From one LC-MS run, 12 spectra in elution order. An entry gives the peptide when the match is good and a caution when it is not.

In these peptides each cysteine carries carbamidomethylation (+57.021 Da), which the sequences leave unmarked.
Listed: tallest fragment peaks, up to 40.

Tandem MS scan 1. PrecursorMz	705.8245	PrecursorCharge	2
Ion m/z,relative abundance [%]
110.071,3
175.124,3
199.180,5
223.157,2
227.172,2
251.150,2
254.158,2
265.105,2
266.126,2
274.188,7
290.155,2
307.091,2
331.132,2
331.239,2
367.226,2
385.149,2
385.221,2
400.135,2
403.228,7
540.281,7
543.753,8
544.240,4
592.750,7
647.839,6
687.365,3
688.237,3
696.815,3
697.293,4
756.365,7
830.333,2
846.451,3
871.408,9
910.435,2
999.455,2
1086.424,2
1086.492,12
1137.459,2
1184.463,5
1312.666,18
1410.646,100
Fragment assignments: {"110.071": "immonium H", "199.180": "a2", "227.172": "b2", "274.188": "y2", "385.221": "y3-H2O", "403.228": "y3", "540.281": "y4", "543.753": "y9-H3PO4²⁺", "592.750": "y9²⁺", "687.365": "y5", "696.815": "parent-H2O²⁺", "756.365": "y6-H3PO4", "871.408": "y7-H3PO4", "910.435": "b8-H3PO4", "999.455": "y8-H3PO4", "1086.492": "y9-H3PO4", "1137.459": "b9", "1184.463": "y9"}
Interpretation: LLSQDS[+79.9663]FHEVR, confident
Mods: phosphorylation on S6
Elemental formula: C58H92N17O22P
Calculated monoisotopic mass: 1409.6340 Da

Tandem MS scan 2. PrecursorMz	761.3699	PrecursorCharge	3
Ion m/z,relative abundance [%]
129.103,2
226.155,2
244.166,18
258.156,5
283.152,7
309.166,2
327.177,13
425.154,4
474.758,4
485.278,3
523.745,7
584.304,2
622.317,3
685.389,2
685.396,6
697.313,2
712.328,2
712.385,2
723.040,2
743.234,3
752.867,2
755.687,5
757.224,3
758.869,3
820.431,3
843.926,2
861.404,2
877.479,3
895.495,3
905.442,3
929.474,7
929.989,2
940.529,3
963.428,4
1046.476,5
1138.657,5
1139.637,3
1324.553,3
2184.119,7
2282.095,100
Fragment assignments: {"129.103": "y1-H2O", "226.155": "y2-H2O", "244.166": "y2", "258.156": "b2", "327.177": "b3-H3PO4", "425.154": "b3", "523.745": "b9-H3PO4²⁺", "755.687": "parent-NH3³⁺", "929.474": "y18²⁺", "963.428": "b18²⁺", "1046.476": "b9-H3PO4", "1138.657": "y12", "1324.553": "b11-H2O", "2282.095": "parent"}
Interpretation: RTS[+79.9663]PPRS[+79.9663]TTPTPTGSGLAIPK, possible; else RTS[+79.9663]PPRSTT[+79.9663]PTPTGSGLAIPK, unlikely; else RTS[+79.9663]PPRST[+79.9663]TPTPTGSGLAIPK, unlikely

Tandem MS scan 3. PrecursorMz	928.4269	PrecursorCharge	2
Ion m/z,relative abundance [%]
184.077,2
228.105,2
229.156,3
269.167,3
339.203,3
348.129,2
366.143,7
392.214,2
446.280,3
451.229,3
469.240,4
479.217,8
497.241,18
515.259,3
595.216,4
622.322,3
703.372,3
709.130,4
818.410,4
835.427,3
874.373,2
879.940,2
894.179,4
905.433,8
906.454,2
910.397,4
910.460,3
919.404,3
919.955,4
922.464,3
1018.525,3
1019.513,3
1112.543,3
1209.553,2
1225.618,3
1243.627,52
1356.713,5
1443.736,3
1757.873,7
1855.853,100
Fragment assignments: {"339.203": "int LPQ", "595.216": "b6-H2O", "622.322": "y11²⁺", "703.372": "y6", "818.410": "y7", "905.433": "y8", "919.404": "parent-H2O²⁺", "1018.525": "y9", "1225.618": "y11-H2O", "1243.627": "y11", "1356.713": "y12", "1443.736": "y13", "1855.853": "parent"}
Interpretation: S[+79.9663]SASSLPQLSDFSSLHI, possible; else SSAS[+79.9663]SLPQLSDFSSLHI, unlikely; else SS[+79.9663]ASSLPQLSDFSSLHI, unlikely

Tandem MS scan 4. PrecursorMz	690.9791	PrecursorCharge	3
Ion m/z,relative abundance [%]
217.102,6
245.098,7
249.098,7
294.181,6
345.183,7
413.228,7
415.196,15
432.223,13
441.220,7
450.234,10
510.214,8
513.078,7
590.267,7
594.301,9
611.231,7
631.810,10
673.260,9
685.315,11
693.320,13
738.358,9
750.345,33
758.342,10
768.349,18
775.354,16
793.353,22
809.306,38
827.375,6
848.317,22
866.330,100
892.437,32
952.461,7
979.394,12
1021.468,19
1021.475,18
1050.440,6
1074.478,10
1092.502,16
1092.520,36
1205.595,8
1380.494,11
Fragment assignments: {"249.098": "b2-NH3", "294.181": "y2", "441.220": "y9-H3PO4²⁺", "450.234": "y4-H3PO4", "510.214": "b4", "594.301": "b11-H2O²⁺", "631.810": "b12²⁺", "685.315": "parent-NH3³⁺", "768.349": "y8-H3PO4", "775.354": "b7-H2O", "793.353": "b7", "809.306": "y7", "848.317": "y8-H2O", "866.330": "y8", "892.437": "b8", "952.461": "y10-H3PO4", "979.394": "y9", "1021.475": "b9", "1050.440": "y10", "1092.520": "b10", "1205.595": "b11"}
Interpretation: QHPM[+15.9949]PVSVEAIGSSSSS[+79.9663]FK, possible; else QHPM[+15.9949]PVSVEAIGSSSS[+79.9663]SFK, unlikely; else QHPM[+15.9949]PVSVEAIGSSS[+79.9663]SSFK, unlikely; else QHPM[+15.9949]PVSVEAIGSS[+79.9663]SSSFK, unlikely

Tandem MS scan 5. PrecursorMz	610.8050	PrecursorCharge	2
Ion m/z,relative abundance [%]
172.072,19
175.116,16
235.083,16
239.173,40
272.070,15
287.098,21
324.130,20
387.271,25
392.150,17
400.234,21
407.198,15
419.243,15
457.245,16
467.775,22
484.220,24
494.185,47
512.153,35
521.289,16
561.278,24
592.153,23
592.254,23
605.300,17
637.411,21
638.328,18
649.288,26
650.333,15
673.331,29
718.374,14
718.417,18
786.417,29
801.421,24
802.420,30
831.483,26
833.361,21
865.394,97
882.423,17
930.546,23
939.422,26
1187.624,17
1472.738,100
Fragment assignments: {"175.116": "y1", "387.271": "y3", "467.775": "y8-H3PO4²⁺", "637.411": "y5"}
Interpretation: TSS[+79.9663]LDHIVLR, likely; else TS[+79.9663]SLDHIVLR, unlikely; else T[+79.9663]SSLDHIVLR, unlikely

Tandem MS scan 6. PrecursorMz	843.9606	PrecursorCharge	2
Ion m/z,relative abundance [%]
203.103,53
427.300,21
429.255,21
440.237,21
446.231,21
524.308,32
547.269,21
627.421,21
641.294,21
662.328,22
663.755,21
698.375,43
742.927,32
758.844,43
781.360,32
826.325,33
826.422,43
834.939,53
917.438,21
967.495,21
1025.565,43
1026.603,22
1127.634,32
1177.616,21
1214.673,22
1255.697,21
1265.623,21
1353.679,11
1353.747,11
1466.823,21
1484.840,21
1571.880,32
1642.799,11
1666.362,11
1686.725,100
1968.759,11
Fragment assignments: {"203.103": "y2", "427.300": "b4", "524.308": "b5-H2O", "662.328": "y7", "1466.823": "b14-H2O", "1484.840": "b14", "1571.880": "b15"}
Interpretation: ISLLDIQELTSSLASP, probable
Mods: none
Elemental formula: C74H127N17O27
Calculated monoisotopic mass: 1685.9087 Da

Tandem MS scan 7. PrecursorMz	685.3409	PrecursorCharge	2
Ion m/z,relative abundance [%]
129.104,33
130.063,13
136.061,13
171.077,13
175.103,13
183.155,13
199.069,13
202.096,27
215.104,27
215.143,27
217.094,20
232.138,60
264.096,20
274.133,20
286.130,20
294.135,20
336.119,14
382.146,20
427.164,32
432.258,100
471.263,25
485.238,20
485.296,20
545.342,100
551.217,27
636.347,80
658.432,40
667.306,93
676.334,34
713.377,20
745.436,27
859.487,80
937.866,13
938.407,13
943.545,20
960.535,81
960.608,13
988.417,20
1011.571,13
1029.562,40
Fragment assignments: {"215.143": "a2", "232.138": "y2", "432.258": "y4", "545.342": "y5", "636.347": "parent-H3PO4²⁺", "658.432": "y6", "676.334": "parent-H2O²⁺", "745.436": "y7", "859.487": "y8", "938.407": "b8", "960.535": "y9", "1029.562": "y10-H3PO4"}
Interpretation: LES[+79.9663]TNSLLSIGR, probable
Mods: phosphorylation on S3
Elemental formula: C54H97N16O23P
Calculated monoisotopic mass: 1368.6650 Da

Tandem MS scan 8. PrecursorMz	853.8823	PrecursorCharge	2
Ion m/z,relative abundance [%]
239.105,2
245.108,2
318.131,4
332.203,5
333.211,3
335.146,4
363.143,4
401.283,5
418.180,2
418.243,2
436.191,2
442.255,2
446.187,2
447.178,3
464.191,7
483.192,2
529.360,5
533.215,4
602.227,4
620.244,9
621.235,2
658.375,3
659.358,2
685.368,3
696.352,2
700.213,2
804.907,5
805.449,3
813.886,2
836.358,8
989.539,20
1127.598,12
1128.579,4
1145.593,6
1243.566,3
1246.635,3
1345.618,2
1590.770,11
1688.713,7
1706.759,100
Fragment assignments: {"335.146": "a3", "363.143": "b3", "401.283": "y3", "436.191": "a4", "464.191": "b4", "533.215": "b5-H2O", "620.244": "b6-H3PO4", "700.213": "b6-H2O", "804.907": "parent-H3PO4²⁺", "805.449": "y6", "989.539": "y8", "1145.593": "y10-H3PO4", "1243.566": "y10", "1246.635": "y11-H3PO4"}
Interpretation: [-17.0265]-QNHTSS[+79.9663]PSFEQLIR, likely; else [-17.0265]-QNHTS[+79.9663]SPSFEQLIR, unlikely

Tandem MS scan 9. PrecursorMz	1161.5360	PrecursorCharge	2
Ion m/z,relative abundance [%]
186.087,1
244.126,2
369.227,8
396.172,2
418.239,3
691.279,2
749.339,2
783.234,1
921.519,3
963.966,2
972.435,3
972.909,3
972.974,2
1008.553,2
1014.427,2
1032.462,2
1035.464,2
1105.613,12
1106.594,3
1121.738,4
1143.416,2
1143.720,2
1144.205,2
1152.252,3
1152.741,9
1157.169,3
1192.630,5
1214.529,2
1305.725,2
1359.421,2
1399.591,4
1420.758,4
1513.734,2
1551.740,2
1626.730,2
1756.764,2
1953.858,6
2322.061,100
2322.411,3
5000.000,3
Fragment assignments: {"369.227": "y3", "921.519": "y9", "1008.553": "y10", "1032.462": "b11-H3PO4", "1105.613": "y11", "1192.630": "y12", "1305.725": "y13", "1420.758": "y14", "1953.858": "b20"}
Interpretation: S[+79.9663]SSSASALMDLSPSPPTSAVPPR, possible; else SSSSAS[+79.9663]ALMDLSPSPPTSAVPPR, unlikely; else SSSS[+79.9663]ASALMDLSPSPPTSAVPPR, unlikely; else SSS[+79.9663]SASALMDLSPSPPTSAVPPR, unlikely

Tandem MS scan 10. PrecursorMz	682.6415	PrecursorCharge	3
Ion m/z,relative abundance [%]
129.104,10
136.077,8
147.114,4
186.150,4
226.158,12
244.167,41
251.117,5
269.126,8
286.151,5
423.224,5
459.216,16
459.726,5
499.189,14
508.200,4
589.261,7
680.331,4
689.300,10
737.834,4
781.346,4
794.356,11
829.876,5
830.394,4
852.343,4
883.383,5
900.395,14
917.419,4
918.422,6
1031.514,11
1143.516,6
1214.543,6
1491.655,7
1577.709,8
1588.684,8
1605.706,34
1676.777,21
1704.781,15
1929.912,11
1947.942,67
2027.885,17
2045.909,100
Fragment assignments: {"136.077": "immonium Y", "147.114": "y1", "244.167": "y2", "269.126": "b2-NH3", "286.151": "b2", "459.216": "b8-H3PO4²⁺", "499.189": "b8-H2O²⁺", "508.200": "b8²⁺", "589.261": "b5-H3PO4", "680.331": "y12²⁺", "689.300": "b12-H3PO4²⁺", "852.343": "b14²⁺", "917.419": "b8-H3PO4", "1031.514": "y9", "1143.516": "b10-H3PO4", "1214.543": "b11-H3PO4", "1491.655": "b13-H3PO4", "1605.706": "b14-H3PO4", "1704.781": "b15-H3PO4", "2045.909": "parent"}
Interpretation: ERYAS[+79.9663]GRDPEAYNNVPK, confident
Mods: phosphorylation on S5
Elemental formula: C84H129N26O32P
Calculated monoisotopic mass: 2044.9004 Da

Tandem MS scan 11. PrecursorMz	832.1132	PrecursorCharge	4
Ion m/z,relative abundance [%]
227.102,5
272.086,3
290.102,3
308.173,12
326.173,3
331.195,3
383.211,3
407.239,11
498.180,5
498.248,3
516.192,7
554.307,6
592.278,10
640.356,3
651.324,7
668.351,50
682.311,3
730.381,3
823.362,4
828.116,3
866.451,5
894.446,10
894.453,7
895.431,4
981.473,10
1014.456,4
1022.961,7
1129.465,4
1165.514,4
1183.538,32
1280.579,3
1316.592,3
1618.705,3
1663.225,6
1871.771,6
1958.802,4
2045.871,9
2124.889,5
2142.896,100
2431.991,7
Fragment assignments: {"227.102": "int PE", "308.173": "b3", "331.195": "y3", "383.211": "b7²⁺", "407.239": "b4", "498.248": "int HVFN", "516.192": "int PESSD", "554.307": "b5", "592.278": "b11²⁺", "640.356": "a6", "651.324": "b6-NH3", "668.351": "b6", "730.381": "y7-H3PO4", "866.451": "a8", "894.446": "b8", "981.473": "b9", "1022.961": "y19-H3PO4²⁺", "1129.465": "y20²⁺", "1165.514": "b11-H2O", "1183.538": "b11", "1280.579": "b12", "1316.592": "y12-H3PO4", "1618.705": "y29-H2O²⁺", "1663.225": "parent²⁺", "1871.771": "y16", "1958.802": "y17", "2045.871": "y18", "2124.889": "y19-H2O", "2142.896": "y19", "2431.991": "y22"}
Interpretation: AVHVFNPESSDPSSSNQQNEDEVSSRS[+79.9663]PSK, possible; else AVHVFNPESSDPSSSNQQNEDEVSS[+79.9663]RSPSK, unlikely; else AVHVFNPESSDPSSSNQQNEDEVS[+79.9663]SRSPSK, unlikely

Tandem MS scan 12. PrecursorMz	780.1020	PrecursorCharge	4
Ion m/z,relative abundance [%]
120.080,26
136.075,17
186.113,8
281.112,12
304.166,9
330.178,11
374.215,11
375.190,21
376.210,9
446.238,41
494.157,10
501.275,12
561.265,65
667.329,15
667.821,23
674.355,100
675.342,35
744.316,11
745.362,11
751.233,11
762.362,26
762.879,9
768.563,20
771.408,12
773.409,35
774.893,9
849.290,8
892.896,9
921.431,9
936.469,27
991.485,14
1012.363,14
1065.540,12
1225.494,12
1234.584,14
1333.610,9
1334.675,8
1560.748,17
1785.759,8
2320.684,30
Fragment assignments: {"120.080": "immonium F", "136.075": "immonium Y", "304.166": "y2", "330.178": "b3-H2O", "446.238": "y4", "561.265": "y5", "674.355": "y6", "762.362": "b7", "773.409": "y7", "892.896": "y15²⁺", "936.469": "y8", "991.485": "b10", "1065.540": "y9", "1333.610": "b13"}
Interpretation: VTFLDGETGAENVVECSDEEYVLDAAER, probable
Mods: only the fixed ones
Elemental formula: C131H201N33O53S
Calculated monoisotopic mass: 3116.3768 Da

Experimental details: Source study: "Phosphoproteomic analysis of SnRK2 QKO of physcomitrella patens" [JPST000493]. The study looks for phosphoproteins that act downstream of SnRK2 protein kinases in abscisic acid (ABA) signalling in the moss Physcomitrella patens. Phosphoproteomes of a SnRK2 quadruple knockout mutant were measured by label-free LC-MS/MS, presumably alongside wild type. The sample: organism: Physcomitrella patens. Digestion enzyme: trypsin. The instrument in this experiment was TripleTOF 5600.